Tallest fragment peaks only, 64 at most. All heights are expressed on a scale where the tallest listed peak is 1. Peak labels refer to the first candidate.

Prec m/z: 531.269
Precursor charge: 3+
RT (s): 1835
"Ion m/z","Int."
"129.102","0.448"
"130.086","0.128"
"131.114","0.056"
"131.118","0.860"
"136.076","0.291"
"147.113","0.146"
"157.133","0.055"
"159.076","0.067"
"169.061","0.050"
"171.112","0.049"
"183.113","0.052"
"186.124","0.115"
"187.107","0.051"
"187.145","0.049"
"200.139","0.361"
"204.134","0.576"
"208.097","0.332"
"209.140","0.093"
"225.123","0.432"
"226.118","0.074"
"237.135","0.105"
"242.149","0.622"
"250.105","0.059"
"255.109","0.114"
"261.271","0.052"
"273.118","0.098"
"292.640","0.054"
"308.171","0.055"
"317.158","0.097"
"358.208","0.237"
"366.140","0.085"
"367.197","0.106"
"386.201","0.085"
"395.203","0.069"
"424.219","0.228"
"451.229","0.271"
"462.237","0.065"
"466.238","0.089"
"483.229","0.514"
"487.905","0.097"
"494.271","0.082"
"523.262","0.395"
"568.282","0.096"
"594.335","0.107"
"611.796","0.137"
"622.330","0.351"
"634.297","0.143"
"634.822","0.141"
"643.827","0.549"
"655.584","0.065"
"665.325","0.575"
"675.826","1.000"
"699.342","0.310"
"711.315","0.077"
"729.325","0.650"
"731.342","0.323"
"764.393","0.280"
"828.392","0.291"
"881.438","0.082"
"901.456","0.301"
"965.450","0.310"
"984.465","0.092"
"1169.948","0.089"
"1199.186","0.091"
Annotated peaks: 129.102 (y1-H2O), 130.086 (y1-NH3), 136.076 (Imm-Y), 147.113 (y1), 159.076 (internal AS), 171.112 (internal GI), 186.124 (y2-H2O), 187.107 (y2-NH3), 204.134 (y2), 209.140 (internal HV-CO), 225.123 (b2-NH3), 237.135 (internal HV), 242.149 (b2), 273.118 (internal GASG), 308.171 (internal GIH), 367.197 (y3), 395.203 (internal SGIH), 424.219 (y4), 451.229 (y9-CH4SO^2+), 483.229 (y9^2+), 568.282 (y11^2+), 611.796 (y12^2+), 643.827 (y14-CH4SO^2+), 665.325 (y7-CH4SO), 675.826 (y14^2+), 711.315 (y7-H2O), 729.325 (y7), 731.342 (y15-NH3^2+), 764.393 (y8-CH4SO), 828.392 (y8), 901.456 (y9-CH4SO), 965.450 (y9)
Match: LQGASGIHVGTM(ox)GYGK [0.99]
Mods: oxidation on M12 | Share of listed intensity explained: 65% | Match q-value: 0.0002 | Protein: Ribulose bisphosphate carboxylase (cbbM, H9ZYN0) | Protein's organism: Candidatus Thiodictyon | Precursor neutral mass: 1590.785 Da | Order not shown by the fragments: L1-Q2, G3-A4, G6-I7, G10-M12

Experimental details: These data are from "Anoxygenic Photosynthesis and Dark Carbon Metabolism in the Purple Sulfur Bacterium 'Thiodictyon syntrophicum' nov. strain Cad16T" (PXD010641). Sample source (organism): Candidatus Thiodictyon syntrophicum str. Cad16. The proteins underwent trypsin digestion. For these measurements the instrument was Q Exactive and fragmentation was done by HCD.